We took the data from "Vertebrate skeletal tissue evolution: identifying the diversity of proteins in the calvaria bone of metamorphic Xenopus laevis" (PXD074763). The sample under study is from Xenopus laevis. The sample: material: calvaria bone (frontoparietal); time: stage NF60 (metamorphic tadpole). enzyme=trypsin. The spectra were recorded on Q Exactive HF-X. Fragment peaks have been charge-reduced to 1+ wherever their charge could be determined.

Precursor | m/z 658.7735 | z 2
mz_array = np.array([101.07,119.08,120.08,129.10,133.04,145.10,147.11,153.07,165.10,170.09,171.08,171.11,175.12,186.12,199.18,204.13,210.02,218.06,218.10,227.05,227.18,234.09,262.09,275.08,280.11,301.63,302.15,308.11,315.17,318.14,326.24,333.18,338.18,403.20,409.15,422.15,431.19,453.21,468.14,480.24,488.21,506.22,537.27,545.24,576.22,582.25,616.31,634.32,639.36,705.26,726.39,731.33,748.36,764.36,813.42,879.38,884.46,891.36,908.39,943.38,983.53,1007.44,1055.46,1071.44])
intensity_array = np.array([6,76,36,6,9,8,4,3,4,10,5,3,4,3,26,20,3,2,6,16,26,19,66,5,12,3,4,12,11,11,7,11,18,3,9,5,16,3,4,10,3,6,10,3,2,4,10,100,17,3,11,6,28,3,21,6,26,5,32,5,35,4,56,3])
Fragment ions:
634.32,y6+
262.09,b2+
1055.46,y9+
120.08,imm. F
908.39,y8+
748.36,y7+
204.13,y2+
234.09,a2+
431.19,int. PGFE
280.11,int. C[Carbamidomethyl]F-CO
308.11,int. C[Carbamidomethyl]F
333.18,y3+
315.17,y3-H2O+
616.31,y6-H2O+
480.24,y4+
537.27,y5+
409.15,b3+
133.04,imm. C(cam)
129.10,y1-H2O+
731.33,y7-NH3+
275.08,int. C[Carbamidomethyl]N
891.36,y8-NH3+
422.15,int. FC[Carbamidomethyl]N
147.11,y1+
302.15,int. PGF
468.14,int. C[Carbamidomethyl]FC[Carbamidomethyl]
488.21,int. PGFEG
186.12,y2-H2O+
Suggested sequence: TC[Carbamidomethyl]FC[Carbamidomethyl]NPGFEGK (almost certain)
Mods: carbamidomethylation on C2 and carbamidomethylation on C4
Theoretical neutral mass: 1315.5325 Da
Mass error: -0.1 ppm
Bond coverage: 9 of 10
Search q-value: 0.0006
Protein: coagulation factor Xa (f10.L, Q6PAG2)
Protein positions: 108-118
Protein's organism: Xenopus laevis
Cleavage: one end was not made by the enzyme
Order not shown by the fragments: T1-C2